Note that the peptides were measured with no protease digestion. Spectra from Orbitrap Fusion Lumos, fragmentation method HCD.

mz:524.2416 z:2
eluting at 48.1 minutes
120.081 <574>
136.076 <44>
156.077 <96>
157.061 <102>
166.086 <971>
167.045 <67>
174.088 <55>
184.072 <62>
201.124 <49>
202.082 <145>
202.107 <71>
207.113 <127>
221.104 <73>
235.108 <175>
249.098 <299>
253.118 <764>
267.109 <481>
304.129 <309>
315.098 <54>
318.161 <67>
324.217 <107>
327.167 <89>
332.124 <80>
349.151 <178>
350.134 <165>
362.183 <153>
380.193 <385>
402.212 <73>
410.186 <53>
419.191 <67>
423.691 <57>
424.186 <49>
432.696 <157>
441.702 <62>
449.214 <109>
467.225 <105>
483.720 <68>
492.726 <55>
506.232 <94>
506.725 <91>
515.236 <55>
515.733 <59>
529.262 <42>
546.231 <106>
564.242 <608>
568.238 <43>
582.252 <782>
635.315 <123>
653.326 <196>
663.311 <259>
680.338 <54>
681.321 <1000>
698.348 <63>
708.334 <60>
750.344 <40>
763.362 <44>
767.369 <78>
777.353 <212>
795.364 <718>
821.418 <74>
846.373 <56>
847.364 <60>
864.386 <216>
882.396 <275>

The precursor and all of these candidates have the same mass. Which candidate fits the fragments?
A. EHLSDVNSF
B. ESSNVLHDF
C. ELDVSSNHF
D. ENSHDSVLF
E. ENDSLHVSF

(A)
Matches (b and y ions) = 10 for A, 4 for B, 3 for C, 3 for D and 5 for E.

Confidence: 99%
Peak labels:
ion	m/z
immonium F	120.081
y1+	166.086
NS-CO internal	174.088
NS-H2O internal	184.072
LS internal	201.124
NS internal	202.082
y2-H2O+	235.108
b2-H2O+	249.098
y2+	253.118
b2+	267.109
y3-H2O+	349.151
y3-NH3+	350.134
b3-H2O+	362.183
b3+	380.193
b8-H2O++	432.696
b8++	441.702
b4-H2O+	449.214
b4+	467.225
parent-H2O++	515.236
parent-NH3++	515.733
b5-H2O+	564.242
b5+	582.252
a6+	653.326
b6-H2O+	663.311
b6+	681.321
y7-H2O+	763.362
a7+	767.369
b7-H2O+	777.353
b7+	795.364
b8-H2O+	864.386
b8+	882.396